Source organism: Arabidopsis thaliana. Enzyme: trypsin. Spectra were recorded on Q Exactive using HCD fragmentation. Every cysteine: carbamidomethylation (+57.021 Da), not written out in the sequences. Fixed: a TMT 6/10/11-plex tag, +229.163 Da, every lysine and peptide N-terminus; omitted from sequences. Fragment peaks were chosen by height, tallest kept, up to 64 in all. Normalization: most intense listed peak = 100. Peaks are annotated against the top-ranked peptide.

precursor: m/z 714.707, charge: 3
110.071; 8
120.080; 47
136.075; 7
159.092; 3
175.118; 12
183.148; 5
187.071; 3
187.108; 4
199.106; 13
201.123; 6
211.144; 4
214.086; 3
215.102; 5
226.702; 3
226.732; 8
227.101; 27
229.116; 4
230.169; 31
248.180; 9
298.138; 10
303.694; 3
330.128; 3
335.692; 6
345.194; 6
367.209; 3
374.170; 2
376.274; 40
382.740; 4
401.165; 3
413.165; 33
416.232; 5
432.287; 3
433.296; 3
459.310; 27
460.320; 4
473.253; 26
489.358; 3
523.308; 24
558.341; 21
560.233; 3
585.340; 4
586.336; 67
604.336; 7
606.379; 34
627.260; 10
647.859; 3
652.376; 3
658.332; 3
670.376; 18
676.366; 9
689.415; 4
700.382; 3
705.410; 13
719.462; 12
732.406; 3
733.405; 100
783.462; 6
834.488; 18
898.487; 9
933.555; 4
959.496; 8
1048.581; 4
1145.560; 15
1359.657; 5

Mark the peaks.
376.274 = y1 +K | 523.308 = y2 +M[+15.9949] | 670.376 = y3 +F | 335.692 = y3(2+) | 783.462 = y4 +L | 898.487 = y5 +D | 345.194 = b1 +D | 416.232 = b2 +A | 473.253 = b3 +G | 586.336 = b4 +I | 733.405 = b5 +F | 959.496 = b7 +PE | 1145.560 = b9 +AD | 1359.657 = b11 +VD | 459.310 = y2-CH4SO | 606.379 = y3-CH4SO | 303.694 = y3-CH4SO(2+) | 719.462 = y4-CH4SO | 834.488 = y5-CH4SO | 933.555 = y6-CH4SO | 1048.581 = y7-CH4SO | 558.341 = a4 | 705.410 = a5 | 187.071 = int(AD) | 187.108 = int(DV-CO) | 199.106 = int(PE-CO) | 201.123 = int(DL-CO) | 215.102 = int(DV) | 227.101 = int(PE) | 229.116 = int(DL) | 298.138 = int(PEA) | 330.128 = int(DVD) | 374.170 = int(FPE) | 401.165 = int(ADVD) | 413.165 = int(PEAD) | 627.260 = int(PEADVD) | 120.080 = immonium F | 230.169 = cleaved tag | 460.320 = y2-CH4SO iso1

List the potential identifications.
1. DAGIFPEADVDLFM[+15.9949]K	almost certain

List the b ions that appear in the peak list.
b1, b2, b3, b4, b5, b7, b9 and b11.